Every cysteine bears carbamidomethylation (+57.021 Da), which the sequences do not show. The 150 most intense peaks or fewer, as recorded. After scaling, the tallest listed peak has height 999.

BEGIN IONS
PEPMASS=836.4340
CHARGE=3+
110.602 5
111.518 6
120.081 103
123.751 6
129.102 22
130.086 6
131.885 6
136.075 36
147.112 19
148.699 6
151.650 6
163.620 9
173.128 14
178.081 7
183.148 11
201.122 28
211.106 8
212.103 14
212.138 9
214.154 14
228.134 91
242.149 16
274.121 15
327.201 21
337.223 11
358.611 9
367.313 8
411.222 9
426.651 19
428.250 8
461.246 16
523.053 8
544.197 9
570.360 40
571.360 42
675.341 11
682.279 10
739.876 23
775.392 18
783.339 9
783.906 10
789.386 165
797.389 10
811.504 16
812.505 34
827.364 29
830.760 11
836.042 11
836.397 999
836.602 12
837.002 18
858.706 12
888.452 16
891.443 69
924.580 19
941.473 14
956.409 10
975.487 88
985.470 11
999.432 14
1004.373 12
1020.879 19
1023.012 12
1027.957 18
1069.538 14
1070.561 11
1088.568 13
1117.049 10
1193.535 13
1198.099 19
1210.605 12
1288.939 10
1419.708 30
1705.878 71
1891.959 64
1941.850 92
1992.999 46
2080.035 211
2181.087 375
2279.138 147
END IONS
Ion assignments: none
Matches: none found
Precursor neutral mass: 2506.280 Da

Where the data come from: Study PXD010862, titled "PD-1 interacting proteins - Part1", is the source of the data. Biological source: Mus musculus. Sample conditions: material: CD4+ effector T cells; extract: Strep-Tactin affinity purification of PD-1 complexes. The protein sample was treated with trypsin for digestion. Instrument used: Orbitrap Fusion Lumos. Note that fragments of known charge are reported as if singly charged.